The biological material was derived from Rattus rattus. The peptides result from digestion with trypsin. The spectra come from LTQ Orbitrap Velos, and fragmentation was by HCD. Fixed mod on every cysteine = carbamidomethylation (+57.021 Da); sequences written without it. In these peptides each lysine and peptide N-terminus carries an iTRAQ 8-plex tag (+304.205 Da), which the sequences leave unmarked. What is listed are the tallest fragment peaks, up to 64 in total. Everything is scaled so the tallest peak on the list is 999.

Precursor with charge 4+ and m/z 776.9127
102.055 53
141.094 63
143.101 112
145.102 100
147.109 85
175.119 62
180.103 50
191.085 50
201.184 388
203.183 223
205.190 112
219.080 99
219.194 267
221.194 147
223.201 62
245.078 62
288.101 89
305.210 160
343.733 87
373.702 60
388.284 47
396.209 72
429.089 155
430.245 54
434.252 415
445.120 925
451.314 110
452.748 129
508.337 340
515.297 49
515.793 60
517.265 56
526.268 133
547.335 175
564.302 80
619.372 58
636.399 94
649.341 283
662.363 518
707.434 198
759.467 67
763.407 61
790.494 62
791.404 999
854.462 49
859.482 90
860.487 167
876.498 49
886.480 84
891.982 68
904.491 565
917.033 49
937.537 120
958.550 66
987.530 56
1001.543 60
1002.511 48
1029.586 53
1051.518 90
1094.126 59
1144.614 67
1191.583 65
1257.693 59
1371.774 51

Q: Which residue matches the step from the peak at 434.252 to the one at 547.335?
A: They sit 113.083 apart, and that matches leucine or isoleucine (L/I) (residue mass 113.084).

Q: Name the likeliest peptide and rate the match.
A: ELDELM[Oxidation]ASLSDFKFM[Oxidation]AQGK (confidence 99%)

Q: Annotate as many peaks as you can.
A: E immonium at 102.055, int. M[Oxidation]A-28 at 191.085, int. M[Oxidation]A at 219.080, int. DE at 245.078, whole tag at 305.210, b1 at 434.252, y1 at 451.314, y2 at 508.337, b2 at 547.335, y3-17 at 619.372, y3 at 636.399, b3 at 662.363, y4 at 707.434, a4 at 763.407, b4 at 791.404, y5 at 854.462, a5 at 876.498, b5-18 at 886.480, y10(2+) at 891.982, b5 at 904.491, y6-64 at 937.537, b6-64 at 987.530, y6 at 1001.543, b6 at 1051.518, b8-18 at 1191.583